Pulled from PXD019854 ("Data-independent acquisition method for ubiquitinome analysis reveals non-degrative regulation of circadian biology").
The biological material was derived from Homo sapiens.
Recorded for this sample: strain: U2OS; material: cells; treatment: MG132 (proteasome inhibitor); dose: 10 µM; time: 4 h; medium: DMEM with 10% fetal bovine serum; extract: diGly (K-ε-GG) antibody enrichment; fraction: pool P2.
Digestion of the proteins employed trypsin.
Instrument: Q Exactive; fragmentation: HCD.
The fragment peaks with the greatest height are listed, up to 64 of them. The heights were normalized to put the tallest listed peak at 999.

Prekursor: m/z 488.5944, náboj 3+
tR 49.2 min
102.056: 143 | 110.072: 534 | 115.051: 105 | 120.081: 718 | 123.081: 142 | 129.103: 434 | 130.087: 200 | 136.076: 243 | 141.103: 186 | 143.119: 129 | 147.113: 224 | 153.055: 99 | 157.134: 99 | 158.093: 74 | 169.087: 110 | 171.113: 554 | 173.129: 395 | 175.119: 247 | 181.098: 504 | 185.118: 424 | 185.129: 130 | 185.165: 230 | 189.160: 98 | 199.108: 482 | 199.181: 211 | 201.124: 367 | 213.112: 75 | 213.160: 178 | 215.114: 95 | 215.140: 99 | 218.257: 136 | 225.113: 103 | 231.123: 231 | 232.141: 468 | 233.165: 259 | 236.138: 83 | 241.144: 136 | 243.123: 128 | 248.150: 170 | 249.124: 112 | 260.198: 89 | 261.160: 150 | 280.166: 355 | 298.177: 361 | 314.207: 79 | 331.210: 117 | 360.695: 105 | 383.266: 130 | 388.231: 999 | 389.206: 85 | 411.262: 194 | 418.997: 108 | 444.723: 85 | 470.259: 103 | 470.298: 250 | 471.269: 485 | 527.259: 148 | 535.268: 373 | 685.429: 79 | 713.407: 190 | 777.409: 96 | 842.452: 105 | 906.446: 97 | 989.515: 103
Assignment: PTVLFEK[GG]M[Oxidation]GVGR
Confidence: confident, 99%
Alternatives: -
Molecular formula: C64H106N18O19S; Precursor mass error: +0.8 ppm; Explained intensity: 62%; Bonds covered: 10 of 11; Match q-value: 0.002; Protein: Microtubule-associated protein 1S (MAP1S, Q66K74); Location: 381-392; Organism: Homo sapiens; Neutral mass: 1462.761 Da; Residues the ladder does not order: P1-T2
Peak annotations: 102.056 is imm(E), 120.081 is imm(F), 158.093 is y1-NH3, 171.113 is a2, 173.129 is TV-CO internal, 175.119 is y1, 181.098 is b2-H2O, 185.165 is VL-CO internal, 199.108 is b2, 201.124 is TV internal, 213.160 is VL internal, 215.114 is y2-NH3, 232.141 is y2, 233.165 is LF-CO internal, 261.160 is LF internal, 280.166 is b3-H2O, 298.177 is b3, 314.207 is TVL internal, 331.210 is y3, 383.266 is a4, 388.231 is y4, 389.206 is y6 2+, 411.262 is b4, 444.723 is y7-H2O 2+, 471.269 is y5-CH4SO, 527.259 is y8 2+, 535.268 is y5, 713.407 is y6-CH4SO, 777.409 is y6, 842.452 is y7-CH4SO, 906.446 is y7, 989.515 is y8-CH4SO